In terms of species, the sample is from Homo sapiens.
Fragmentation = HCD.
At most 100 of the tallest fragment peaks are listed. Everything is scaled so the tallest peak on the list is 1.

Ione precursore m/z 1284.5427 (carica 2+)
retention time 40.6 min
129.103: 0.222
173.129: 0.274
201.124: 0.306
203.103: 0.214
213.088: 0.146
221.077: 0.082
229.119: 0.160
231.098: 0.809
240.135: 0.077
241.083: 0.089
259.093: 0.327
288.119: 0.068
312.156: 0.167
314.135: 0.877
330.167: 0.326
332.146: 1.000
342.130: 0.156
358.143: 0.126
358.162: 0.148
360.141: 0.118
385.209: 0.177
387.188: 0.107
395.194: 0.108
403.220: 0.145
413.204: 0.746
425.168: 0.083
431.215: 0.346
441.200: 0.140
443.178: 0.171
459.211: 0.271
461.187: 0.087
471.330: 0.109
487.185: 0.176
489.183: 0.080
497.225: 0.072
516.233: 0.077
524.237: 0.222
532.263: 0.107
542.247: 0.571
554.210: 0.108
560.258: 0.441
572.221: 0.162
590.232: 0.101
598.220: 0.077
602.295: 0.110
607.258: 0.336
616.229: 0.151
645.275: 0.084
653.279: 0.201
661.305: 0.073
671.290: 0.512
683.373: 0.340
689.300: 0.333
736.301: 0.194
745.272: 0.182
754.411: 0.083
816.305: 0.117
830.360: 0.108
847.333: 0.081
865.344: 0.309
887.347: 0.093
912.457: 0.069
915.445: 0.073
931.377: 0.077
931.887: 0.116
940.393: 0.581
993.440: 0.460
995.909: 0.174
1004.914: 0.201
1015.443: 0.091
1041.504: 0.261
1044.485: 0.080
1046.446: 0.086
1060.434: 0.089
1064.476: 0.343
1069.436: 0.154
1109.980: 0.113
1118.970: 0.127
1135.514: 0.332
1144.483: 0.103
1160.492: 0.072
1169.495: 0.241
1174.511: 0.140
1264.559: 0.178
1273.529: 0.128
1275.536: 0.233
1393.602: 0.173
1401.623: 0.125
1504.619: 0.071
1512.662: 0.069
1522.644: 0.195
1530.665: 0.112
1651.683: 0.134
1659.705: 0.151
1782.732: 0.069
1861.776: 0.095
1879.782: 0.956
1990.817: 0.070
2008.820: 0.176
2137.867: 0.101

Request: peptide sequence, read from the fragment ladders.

The precursor ion at m/z 1284.5427 carries charge 2+, so its neutral mass is 2567.071 Da.

y ions read from the C-terminal end; the starting point is water plus a proton (19.018):
y2 221.077: +202.059 = a gap, perhaps A + M, or D + S
y(n) 607.258: +386.181 = unidentified residues
y(n) 736.301: +129.043 = E
y(n) 865.344: +129.043 = E
y(n) 993.440: +128.096 = K
y(n) 1064.476: +71.036 = A
y(n) 1135.514: +71.038 = A
y(n) 1264.559: +129.045 = E
y(n) 1393.602: +129.043 = E
y(n) 1522.644: +129.042 = E
y(n) 1651.683: +129.039 = E
y(n) 1782.732: +131.049 = M
y(n) 1879.782: +97.050 = P
y(n) 2008.820: +129.038 = E
y(n) 2137.867: +129.047 = E
Delta mass, final y ion to intact peptide (MH+): 430.21 = unidentified residues

b ladder, starting at 1.007 for a proton, read from the N-terminus:
b2 231.098: +230.091 = a gap, perhaps E + T, or M + V
b3 332.146: +101.048 = T
b4 431.215: +99.069 = V
b5 560.258: +129.043 = E
b6 689.300: +129.042 = E
b(n) 1046.446: +357.146 = unidentified residues

Reading, N- to C-terminus: <gap 230.091>TVEEPMEEEEAAKEE<gap 386.181><gap 202.059> (unresolved stretches are given as masses).

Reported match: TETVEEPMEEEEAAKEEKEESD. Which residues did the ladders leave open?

230.091 Da is TE, whose residues add up to 230.090.
386.181 Da is KEE, whose residues add up to 386.180.
202.059 Da is SD, whose residues add up to 202.059.
The peptide's calculated mass is 2567.059 Da.

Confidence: 99%
What each peak is: 332.146 = b3, 1879.782 = y16, 314.135 = b3-18, 231.098 = b2, 413.204 = b4-18, 940.393 = y16^2, 542.247 = b5-18, 671.290 = b6-18, 993.440 = y8, 560.258 = b5, 431.215 = b4, 1064.476 = y9, 607.258 = y5, 689.300 = b6, 1135.514 = y10, 259.093 = internal EE, 330.167 = internal ETV, 865.344 = y7, 201.124 = internal TV, 173.129 = internal TV-28, 459.211 = internal ETVE, 1169.495 = y20^2, 1275.536 = prec-18^2, 203.103 = a2, 1004.914 = y17^2, 1522.644 = y13, 736.301 = y6, 745.272 = internal PMEEEE, 1264.559 = y11, 2008.820 = y17, 487.185 = internal EEPM, 995.909 = y17-18^2, 1393.602 = y12, 312.156 = internal ETV-18, 229.119 = internal VE, 1069.436 = y18^2, 616.229 = internal PMEEE, 358.162 = internal VEE, 213.088 = b2-18, 403.220 = a4, 1174.511 = b20^2, 1651.683 = y14, 1118.970 = y19^2, 358.143 = internal EPM, 931.887 = y16-17^2, 1109.980 = b19^2, 387.188 = internal KEE, 532.263 = a5, 590.232 = y5-17, 2137.867 = y18, 1861.776 = y16-18, 241.083 = internal EE-18, 1060.434 = y18-18^2, 1046.446 = b9, 221.077 = y2, 847.333 = y7-18, 516.233 = internal EEKE, 661.305 = a6, 1160.492 = y20-18^2, 1990.817 = y17-18, 1782.732 = y15